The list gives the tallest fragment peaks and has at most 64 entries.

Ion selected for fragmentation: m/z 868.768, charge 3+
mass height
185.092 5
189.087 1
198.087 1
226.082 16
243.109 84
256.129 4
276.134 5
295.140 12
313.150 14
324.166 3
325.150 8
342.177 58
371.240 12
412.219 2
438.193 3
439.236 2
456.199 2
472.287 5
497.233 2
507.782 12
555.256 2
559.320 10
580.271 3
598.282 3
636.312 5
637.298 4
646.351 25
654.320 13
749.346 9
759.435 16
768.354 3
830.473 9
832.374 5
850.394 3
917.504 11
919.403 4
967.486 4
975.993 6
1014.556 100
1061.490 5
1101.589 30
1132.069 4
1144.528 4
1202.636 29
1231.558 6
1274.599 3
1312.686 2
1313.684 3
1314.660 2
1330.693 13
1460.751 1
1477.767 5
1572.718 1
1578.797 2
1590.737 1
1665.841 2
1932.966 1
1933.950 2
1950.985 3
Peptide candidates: {"NQVPSQPSTSTFQTSPSALSSTPVR": "very strong, 99%"}
Mods: none | Formula: C110H178N32O41 | Monoisotopic mass: 2603.2827 Da | Cleavages seen: 17 of 24 | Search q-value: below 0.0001 | Organism: Mus musculus | Order not fixed by the main ion series: N1-Q2, P4-Q6, P7-T9, P23-R25
Fragment ions: 185.092 [int PS]; 189.087 [int ST]; 226.082 [b2-NH3]; 243.109 [b2]; 256.129 [int PSA]; 276.134 [int FQ]; 295.140 [int PSQ-H2O]; 313.150 [int PSQ]; 324.166 [b3-H2O]; 325.150 [b3-NH3]; 342.177 [b3]; 371.240 [y3]; 412.219 [int QVPS]; 472.287 [y4]; 497.233 [int PSQPS]; 507.782 [y10^2]; 559.320 [y5]; 598.282 [int PSQPST]; 636.312 [b6-H2O]; 637.298 [b6-NH3]; 646.351 [y6]; 654.320 [b6]; 759.435 [y7]; 830.473 [y8]; 917.504 [y9]; 967.486 [y19-NH3^2]; 975.993 [y19^2]; 1014.556 [y10]; 1101.589 [y11]; 1132.069 [y22^2]; 1202.636 [y12]; 1274.599 [b12]; 1312.686 [y13-H2O]; 1313.684 [y13-H2O isotope]; 1330.693 [y13]; 1477.767 [y14]; 1572.718 [b15-H2O]; 1578.797 [y15]; 1590.737 [b15]; 1665.841 [y16]; 1932.966 [y19-H2O]; 1933.950 [y19-NH3]; 1950.985 [y19]

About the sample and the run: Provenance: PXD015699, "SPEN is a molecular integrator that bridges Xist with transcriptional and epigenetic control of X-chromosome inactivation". The sample was prepared from Mus musculus. The sample: material: nuclear extract; extract: GFP-trap immunoprecipitate. Protease used: trypsin. Instrument: Q Exactive HF-X (fragmentation by HCD).